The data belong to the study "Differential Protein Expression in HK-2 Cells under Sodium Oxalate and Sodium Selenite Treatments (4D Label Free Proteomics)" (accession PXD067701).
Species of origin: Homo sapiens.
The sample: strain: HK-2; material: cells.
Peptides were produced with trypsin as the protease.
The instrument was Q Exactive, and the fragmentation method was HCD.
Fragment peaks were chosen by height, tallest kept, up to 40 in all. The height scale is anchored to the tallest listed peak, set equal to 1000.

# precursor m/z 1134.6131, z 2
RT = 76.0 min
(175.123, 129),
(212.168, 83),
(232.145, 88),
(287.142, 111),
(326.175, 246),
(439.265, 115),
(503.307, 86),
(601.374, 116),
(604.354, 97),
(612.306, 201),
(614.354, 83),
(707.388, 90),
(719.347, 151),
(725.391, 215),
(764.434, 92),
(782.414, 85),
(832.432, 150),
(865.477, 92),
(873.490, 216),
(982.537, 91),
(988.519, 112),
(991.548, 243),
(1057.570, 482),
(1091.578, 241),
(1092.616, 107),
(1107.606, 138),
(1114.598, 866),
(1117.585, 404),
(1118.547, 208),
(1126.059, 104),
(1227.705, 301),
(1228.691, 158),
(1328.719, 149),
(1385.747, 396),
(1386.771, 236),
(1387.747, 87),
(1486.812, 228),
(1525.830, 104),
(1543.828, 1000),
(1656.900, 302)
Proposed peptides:
#1 TGQPDLLGTGTLGPSPTATGTLGR: probable
Chemical formula: C96H162N28O35
Mass error: +15.8 ppm
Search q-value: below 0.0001
Taxon: Homo sapiens
Observed mass: 2267.212 Da
Residues whose order the peaks leave open: T1-Q3, P4-L6, P14-S15, P16-A18, G20-L22
Annotation:
- y17, 1543.828
- y12, 1114.598
- y11, 1057.570
- y15, 1385.747
- y18, 1656.900
- y13, 1227.705
- int. PDL, 326.175
- y21^2, 991.548
- y16, 1486.812
- y9, 873.490
- b7, 725.391
- b6, 612.306
- y14, 1328.719
- y1, 175.123
- b3, 287.142
- y17-H2O, 1525.830
- precursor-NH3^2, 1126.059
- y6, 604.354
- y21-H2O^2, 982.537
- b7-H2O, 707.388
- y2, 232.145
- y5, 503.307
- b8, 782.414
- y13^2, 614.354